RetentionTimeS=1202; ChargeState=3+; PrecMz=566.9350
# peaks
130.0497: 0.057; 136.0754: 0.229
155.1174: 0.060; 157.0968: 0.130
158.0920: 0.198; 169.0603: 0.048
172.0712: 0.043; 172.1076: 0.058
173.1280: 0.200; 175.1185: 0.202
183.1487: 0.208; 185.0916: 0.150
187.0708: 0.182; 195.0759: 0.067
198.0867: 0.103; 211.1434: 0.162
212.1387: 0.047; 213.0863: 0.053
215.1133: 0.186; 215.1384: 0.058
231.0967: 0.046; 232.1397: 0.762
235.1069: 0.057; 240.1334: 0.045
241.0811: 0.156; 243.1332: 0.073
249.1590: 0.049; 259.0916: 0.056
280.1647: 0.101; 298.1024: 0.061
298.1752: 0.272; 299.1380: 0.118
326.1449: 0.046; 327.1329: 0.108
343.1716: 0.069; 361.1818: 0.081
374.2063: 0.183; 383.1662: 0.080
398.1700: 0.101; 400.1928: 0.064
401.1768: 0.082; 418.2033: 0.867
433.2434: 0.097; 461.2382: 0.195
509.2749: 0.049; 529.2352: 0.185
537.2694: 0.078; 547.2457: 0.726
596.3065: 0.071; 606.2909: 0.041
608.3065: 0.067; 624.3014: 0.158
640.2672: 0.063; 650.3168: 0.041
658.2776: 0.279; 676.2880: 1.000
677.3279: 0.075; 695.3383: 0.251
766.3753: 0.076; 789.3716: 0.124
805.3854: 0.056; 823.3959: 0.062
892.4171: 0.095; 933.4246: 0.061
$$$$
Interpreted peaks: 136.0754 imm. Y | 157.0968 a2 | 158.0920 y1-17 | 169.0603 internal EG-18 | 175.1185 y1 | 183.1487 internal PI-28 | 185.0916 b2 | 187.0708 internal EG | 211.1434 internal PI | 215.1133 y2-17 | 215.1384 internal IE-28 | 231.0967 internal EE-28 | 232.1397 y2 | 235.1069 internal YA | 241.0811 internal EE-18 | 243.1332 internal IE | 259.0916 internal EE | 280.1647 b3-18 | 298.1752 b3 | 299.1380 internal YY-28 | 327.1329 internal YY | 343.1716 y3-18 | 361.1818 y3 | 374.2063 internal PIY | 398.1700 internal YYA | 400.1928 y4-18 | 401.1768 y4-17 | 418.2033 y4 | 433.2434 a4 | 461.2382 b4 | 529.2352 y5-18 | 537.2694 internal PIYY | 547.2457 y5 | 596.3065 a5 | 606.2909 b5-18 | 608.3065 internal PIYYA | 624.3014 b5 | 658.2776 y6-18 | 676.2880 y6 | 677.3279 b6-18 | 695.3383 b6 | 766.3753 b7 | 789.3716 y7 | 805.3854 b8-18 | 823.3959 b8 | 892.4171 b9-18 | 933.4246 y9
Best hit: SPIYYAAGSIEEGEGR
Posterior probability: 0.99
Molecular formula: C74H111N19O27; Theoretical neutral mass: 1697.7897 Da; Mass error: -3.8 ppm; Backbone bonds with an ion: 14 of 15; Protein match: Hydrazine synthase subunit alpha (kuste2861, Q1Q0T2); Location: 154-169

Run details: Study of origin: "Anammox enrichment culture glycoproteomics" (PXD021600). Species listed for the study: Candidatus Kuenenia stuttgartensis and Candidatus Brocadia sapporoensis. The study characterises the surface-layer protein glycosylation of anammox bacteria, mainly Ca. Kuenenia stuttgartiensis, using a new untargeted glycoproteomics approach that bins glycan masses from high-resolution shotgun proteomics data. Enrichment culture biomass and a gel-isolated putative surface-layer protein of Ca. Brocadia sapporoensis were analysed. Experimental condition: material: enrichment culture biomass. Peptides were generated by digestion with trypsin. Run on Q Exactive, fragmented with HCD.